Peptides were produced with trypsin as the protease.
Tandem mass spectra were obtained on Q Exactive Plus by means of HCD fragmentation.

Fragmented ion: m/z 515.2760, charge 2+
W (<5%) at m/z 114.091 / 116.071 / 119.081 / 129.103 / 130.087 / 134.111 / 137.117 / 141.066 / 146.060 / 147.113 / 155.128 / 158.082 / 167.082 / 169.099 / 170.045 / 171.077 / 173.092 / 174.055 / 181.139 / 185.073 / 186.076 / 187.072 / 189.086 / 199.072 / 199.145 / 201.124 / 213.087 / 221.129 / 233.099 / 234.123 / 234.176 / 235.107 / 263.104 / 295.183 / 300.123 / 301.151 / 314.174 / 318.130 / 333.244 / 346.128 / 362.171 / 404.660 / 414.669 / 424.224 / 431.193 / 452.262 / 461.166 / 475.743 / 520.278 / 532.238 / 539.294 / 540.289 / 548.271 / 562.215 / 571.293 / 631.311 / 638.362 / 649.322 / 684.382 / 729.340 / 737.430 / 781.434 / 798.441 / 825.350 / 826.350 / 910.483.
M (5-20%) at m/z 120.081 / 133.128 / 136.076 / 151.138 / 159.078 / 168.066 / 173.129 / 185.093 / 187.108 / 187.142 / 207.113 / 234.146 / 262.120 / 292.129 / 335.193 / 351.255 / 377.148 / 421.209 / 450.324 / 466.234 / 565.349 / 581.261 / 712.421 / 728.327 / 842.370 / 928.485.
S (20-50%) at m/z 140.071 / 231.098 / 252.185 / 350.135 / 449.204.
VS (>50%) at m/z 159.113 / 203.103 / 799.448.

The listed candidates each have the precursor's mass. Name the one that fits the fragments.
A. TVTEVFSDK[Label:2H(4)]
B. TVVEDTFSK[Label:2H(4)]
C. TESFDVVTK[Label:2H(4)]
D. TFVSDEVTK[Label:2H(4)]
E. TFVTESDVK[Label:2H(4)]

Candidate C. A count of matched b and y ions gives 3 for A, 3 for B, 10 for C, 5 for D and 4 for E.

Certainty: 99%
Peak annotations: 120.081 Imm-F, 133.128 y(1)-H2O, 134.111 y(1)-NH3, 151.138 y(1), 173.129 internal-VT-CO, 199.145 internal-VV, 201.124 internal-VT, 203.103 a(2), 207.113 internal-SF-CO, 213.087 b(2)-H2O, 231.098 b(2), 234.176 y(2)-H2O, 235.107 internal-SF, 252.185 y(2), 263.104 internal-FD, 300.123 b(3)-H2O, 318.130 b(3), 333.244 y(3)-H2O, 350.135 internal-SFD, 351.255 y(3), 362.171 internal-FDV, 449.204 internal-SFDV, 450.324 y(4), 562.215 b(5)-H2O, 565.349 y(5), 712.421 y(6), 781.434 y(7)-H2O, 799.448 y(7), 910.483 y(8)-H2O, 928.485 y(8)